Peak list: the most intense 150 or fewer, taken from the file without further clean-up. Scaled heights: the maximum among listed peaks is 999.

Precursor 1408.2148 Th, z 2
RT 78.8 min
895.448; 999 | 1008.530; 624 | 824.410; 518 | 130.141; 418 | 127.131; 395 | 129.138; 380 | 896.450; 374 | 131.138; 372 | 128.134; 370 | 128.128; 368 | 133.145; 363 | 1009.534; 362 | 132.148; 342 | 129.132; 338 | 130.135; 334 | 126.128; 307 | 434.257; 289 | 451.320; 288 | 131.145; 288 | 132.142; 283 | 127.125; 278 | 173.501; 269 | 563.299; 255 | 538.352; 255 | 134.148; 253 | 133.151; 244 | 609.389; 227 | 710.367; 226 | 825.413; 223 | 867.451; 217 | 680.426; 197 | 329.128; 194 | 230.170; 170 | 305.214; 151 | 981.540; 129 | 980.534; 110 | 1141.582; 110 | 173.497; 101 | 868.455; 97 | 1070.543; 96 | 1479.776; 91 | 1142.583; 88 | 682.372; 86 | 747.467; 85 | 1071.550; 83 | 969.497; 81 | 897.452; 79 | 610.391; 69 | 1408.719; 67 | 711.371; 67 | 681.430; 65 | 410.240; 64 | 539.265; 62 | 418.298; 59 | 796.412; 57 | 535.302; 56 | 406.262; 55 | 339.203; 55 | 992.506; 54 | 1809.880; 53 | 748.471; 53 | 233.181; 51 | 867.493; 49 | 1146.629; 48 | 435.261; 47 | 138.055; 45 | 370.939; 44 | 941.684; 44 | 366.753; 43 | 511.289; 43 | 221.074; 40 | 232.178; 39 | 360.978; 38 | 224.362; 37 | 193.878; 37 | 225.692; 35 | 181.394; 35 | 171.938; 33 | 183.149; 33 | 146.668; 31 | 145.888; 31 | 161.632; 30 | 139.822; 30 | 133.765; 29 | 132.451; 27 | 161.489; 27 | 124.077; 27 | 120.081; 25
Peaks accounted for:
120.081,imm. F
126.128,reporter
127.125,reporter
127.131,reporter
128.128,reporter
128.134,reporter
129.132,reporter
129.138,reporter
130.135,reporter
130.141,reporter
131.138,reporter
131.145,reporter
132.142,reporter
132.148,reporter
133.145,reporter
133.151,reporter
134.148,reporter
305.214,intact tag
329.128,int(PAC(cam))
339.203,int(PIQ)
406.262,a1
410.240,int(PIQA)
434.257,b1
435.261,b1 isotope
451.320,y1
511.289,int(PIQAT)
535.302,a2
538.352,y2
539.265,int(PAC(cam)PI)
563.299,b2
609.389,y3
610.391,y3 isotope
680.426,y4
681.430,y4 isotope
682.372,a3
710.367,b3
711.371,b3 isotope
796.412,a4
824.410,b4
825.413,b4 isotope
867.451,a5
868.455,a5 isotope
895.448,b5
896.450,b5 isotope
897.452,b5 2nd isotope
969.497,y6
980.534,a6
981.540,a6 isotope
1008.530,b6
1009.534,b6 isotope
1070.543,y7
1071.550,y7 isotope
1141.582,y8
1142.583,y8 isotope
1479.776,y11
Likeliest peptide: (tmtpro)-EEFNALPAC(cam)PIQATC(cam)EAASK(tmtpro) 99%
Elemental formula: C109[13C]14H197N27[15N]4O39S2
Error: -1.0 ppm
Matched intensity: 87%
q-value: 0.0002
Measured neutral mass: 2814.415 Da
Residues the ladder does not order: P7-C9, P10-Q12, C15-E16

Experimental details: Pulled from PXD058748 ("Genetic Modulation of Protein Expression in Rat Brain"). The sample analysed here came from Rattus norvegicus. Sample details: material: whole brain. The sample was digested using trypsin. How were the spectra acquired? On Orbitrap Fusion, using HCD.